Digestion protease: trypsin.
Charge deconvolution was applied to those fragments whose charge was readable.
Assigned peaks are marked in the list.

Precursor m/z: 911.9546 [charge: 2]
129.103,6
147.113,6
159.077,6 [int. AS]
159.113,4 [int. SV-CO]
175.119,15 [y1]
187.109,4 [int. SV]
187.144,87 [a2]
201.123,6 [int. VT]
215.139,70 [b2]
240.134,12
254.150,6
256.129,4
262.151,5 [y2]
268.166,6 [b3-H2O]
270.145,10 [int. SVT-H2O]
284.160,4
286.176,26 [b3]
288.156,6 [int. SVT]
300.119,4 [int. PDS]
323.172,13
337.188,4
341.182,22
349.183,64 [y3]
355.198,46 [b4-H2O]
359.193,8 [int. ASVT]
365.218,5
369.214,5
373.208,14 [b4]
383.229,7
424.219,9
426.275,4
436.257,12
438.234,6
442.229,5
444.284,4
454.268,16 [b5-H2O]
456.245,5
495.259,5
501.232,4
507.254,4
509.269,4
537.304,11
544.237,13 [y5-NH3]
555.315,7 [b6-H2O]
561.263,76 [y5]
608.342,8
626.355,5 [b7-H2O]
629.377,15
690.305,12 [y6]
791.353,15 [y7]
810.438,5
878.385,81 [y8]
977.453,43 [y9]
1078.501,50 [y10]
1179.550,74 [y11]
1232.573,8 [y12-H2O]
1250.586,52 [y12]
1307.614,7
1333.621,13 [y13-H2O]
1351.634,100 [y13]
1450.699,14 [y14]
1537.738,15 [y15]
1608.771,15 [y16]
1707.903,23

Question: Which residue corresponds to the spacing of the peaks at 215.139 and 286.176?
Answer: Delta = 71.037; match: alanine (A) (residue mass 71.037).

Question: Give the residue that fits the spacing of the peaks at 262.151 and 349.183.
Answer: The match is serine (S): gap 87.032, residue mass 87.032.

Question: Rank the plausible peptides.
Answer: TIASVTATTVSTEPDSSR
Estimated probability: 99%

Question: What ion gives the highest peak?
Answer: Peak at m/z 1351.634, assigned y13: the last 13 residues (TATTVSTEPDSSR), charge 1+.

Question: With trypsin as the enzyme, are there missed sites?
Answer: There are none.